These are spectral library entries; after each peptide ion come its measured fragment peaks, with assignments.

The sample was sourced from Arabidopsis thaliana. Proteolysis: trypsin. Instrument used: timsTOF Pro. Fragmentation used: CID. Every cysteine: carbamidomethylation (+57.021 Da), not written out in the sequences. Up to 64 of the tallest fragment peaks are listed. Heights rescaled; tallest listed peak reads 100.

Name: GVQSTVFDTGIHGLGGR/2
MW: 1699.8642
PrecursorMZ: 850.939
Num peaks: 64
284.203 3
285.160 3 b3
403.166 3
432.235 1
438.198 2
455.224 2
455.243 9
456.228 3
459.236 2
459.253 4
459.274 1 y5
461.279 2
473.248 3 b5
474.240 2
519.268 2
526.309 3
527.304 2
527.333 2
536.283 12
547.763 2
554.298 2 b6-18
555.275 5
555.316 3
596.336 8 y6
610.892 2
614.834 2 y12(2+)
615.291 2
635.404 2
689.422 4
700.388 3
701.380 2 b7-18
720.393 1
735.923 3
749.406 2 y8-17
755.386 1 b16-17(2+)
764.413 3
764.895 6
767.461 1
767.641 2
773.927 3
775.338 2
800.424 3
800.897 2
827.443 4
842.936 7
843.451 2
843.483 2
853.002 3
867.505 13
867.542 5
982.502 7
1004.543 2
1010.590 2
1069.580 3
1077.561 2
1129.593 25 y11
1228.641 2
1228.691 1
1244.610 2
1299.643 3 b13
1399.717 2 y14-17
1544.807 14 y15
1700.835 34
1700.892 100 precursor
Probability correct: 99%

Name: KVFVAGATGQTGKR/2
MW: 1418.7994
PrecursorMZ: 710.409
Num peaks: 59
227.146 1
247.151 3
330.241 2
346.215 1 VFV internal
358.244 1
360.239 2 y3
375.249 3 b3
403.242 1
415.199 1
438.730 2
442.219 1
446.311 2
446.329 3
461.292 1 y4
474.268 2
474.303 2
503.309 1
504.272 2
517.354 7
545.362 2
546.359 2
546.559 1
572.833 1
589.322 2
589.356 1 y5
596.832 4 y12(2+)
596.852 1
596.875 2
597.861 1
602.377 1 b6
603.375 1
629.350 1 y6-17
637.371 2 y13-18(2+)
646.359 2 y13(2+)
646.378 5 y6
647.356 4
647.941 2
657.370 1
673.425 1
675.409 1
684.387 1
689.480 1
690.457 1
747.418 5 y7
747.511 1
748.471 2
794.430 1
818.458 5 y8
831.486 1 b9
832.485 1
875.488 19 y9
946.518 25 y10
947.561 1
1045.586 6 y11
1047.563 1
1148.672 1
1192.678 5
1401.801 5
1419.828 100 precursor
Probability correct: 99%

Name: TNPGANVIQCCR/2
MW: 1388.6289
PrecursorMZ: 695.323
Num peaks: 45
295.144 1 b3-18
296.129 1 b3-17
335.152 1 y2
340.169 5
411.229 1
439.236 1 PGANV internal
478.163 1 y3-17
492.234 1
495.185 7 y3
538.233 2 b6-17
538.249 1
542.277 1
552.324 2
563.331 1
579.769 1
587.806 3
588.771 2
605.245 1
606.223 2 y4-17
613.786 1
623.247 10 y4
645.329 1
650.293 2
654.324 5 b7
678.311 2
736.337 12 y5
738.316 1
746.310 3
835.396 6 y6
835.425 2
933.413 1
949.440 6 y7
949.499 2
950.475 2
1020.498 4 y8
1077.484 1 y9
1078.514 2
1174.560 100 y10
1175.613 1
1176.374 1
1270.600 1
1288.618 4 y11
1372.638 9
1389.652 8 precursor
1389.758 3
Probability correct: 99%